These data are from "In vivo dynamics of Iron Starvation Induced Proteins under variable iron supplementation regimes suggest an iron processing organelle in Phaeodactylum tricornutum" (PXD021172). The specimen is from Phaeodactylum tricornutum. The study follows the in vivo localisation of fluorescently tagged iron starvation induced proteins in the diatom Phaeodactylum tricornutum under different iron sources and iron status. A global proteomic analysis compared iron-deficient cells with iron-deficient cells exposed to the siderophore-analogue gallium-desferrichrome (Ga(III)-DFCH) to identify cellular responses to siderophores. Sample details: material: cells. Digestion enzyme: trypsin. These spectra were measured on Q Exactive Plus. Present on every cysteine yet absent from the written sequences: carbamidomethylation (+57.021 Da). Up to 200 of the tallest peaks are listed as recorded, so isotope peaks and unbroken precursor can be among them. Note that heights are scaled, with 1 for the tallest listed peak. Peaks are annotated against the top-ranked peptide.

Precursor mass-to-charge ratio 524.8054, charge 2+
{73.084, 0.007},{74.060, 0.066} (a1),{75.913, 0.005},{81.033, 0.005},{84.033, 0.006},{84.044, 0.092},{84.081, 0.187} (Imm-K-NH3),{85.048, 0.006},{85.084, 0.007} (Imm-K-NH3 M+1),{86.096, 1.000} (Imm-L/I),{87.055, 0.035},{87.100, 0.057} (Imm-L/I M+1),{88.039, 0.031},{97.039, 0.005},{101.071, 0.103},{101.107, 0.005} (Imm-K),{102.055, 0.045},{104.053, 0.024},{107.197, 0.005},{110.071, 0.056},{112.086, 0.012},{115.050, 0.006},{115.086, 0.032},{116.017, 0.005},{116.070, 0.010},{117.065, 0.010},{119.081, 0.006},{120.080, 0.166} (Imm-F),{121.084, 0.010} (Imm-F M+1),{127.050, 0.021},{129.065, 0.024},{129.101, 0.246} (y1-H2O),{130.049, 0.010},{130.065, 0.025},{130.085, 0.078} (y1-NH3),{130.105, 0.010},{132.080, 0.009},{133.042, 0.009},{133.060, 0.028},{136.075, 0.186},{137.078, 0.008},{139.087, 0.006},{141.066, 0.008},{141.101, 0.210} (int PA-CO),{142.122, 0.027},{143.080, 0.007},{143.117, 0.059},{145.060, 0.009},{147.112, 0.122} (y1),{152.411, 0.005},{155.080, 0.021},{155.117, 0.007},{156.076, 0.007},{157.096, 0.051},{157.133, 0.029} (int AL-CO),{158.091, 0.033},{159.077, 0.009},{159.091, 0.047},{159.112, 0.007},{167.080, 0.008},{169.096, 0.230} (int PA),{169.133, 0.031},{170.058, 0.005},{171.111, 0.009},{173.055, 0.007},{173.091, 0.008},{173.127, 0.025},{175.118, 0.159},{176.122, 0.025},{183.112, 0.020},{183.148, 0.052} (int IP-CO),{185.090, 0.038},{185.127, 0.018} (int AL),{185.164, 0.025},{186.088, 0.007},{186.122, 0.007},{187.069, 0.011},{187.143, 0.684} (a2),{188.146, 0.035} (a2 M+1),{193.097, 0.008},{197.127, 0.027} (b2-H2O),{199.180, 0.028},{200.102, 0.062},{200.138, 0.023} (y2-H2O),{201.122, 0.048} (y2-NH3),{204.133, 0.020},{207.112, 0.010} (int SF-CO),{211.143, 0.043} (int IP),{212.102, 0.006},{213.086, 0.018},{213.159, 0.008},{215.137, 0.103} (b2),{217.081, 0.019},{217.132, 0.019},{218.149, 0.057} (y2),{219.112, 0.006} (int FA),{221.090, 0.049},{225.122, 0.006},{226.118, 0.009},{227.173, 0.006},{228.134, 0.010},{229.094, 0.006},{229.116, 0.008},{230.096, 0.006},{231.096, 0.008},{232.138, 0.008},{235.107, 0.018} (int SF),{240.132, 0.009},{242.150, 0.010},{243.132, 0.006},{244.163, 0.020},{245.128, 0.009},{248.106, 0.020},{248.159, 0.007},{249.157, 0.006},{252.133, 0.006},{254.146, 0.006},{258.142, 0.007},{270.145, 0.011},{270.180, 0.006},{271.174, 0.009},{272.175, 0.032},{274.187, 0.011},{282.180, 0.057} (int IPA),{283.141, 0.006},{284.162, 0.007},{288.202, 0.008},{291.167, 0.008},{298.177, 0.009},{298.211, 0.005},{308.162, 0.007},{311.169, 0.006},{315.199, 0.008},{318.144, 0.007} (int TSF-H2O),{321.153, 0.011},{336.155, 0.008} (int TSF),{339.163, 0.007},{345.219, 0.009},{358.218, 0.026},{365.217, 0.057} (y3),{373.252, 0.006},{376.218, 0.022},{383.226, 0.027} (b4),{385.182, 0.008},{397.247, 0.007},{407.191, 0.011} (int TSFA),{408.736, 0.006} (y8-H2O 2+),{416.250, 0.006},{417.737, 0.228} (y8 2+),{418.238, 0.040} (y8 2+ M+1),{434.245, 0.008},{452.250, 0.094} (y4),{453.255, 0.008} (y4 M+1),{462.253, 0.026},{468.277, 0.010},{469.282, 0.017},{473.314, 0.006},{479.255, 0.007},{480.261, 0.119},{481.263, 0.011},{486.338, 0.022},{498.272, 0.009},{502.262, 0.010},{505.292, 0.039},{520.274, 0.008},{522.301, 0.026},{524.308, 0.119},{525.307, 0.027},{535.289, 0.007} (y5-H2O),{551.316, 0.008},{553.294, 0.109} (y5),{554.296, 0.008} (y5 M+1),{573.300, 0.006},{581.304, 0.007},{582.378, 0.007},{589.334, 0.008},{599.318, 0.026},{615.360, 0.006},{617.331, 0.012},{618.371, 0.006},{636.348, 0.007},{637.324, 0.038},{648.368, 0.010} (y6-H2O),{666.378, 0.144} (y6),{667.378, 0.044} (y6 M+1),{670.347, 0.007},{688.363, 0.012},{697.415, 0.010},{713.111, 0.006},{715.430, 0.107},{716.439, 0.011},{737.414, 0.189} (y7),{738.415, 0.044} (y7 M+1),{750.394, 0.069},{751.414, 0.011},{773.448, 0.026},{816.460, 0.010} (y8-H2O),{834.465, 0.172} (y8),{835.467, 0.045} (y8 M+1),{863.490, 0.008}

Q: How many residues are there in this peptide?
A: Number of residues: 10.

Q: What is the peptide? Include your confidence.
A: TIPALTSFAK, probability 99%

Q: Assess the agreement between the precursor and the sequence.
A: Calc. m/z 524.8055, error -0.2 ppm.

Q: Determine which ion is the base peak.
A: The ion at m/z 86.096 is Imm-L/I, corresponding to the immonium ion of leucine or isoleucine.

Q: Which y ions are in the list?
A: y1, y2, y3, y4, y5, y6, y7 and y8.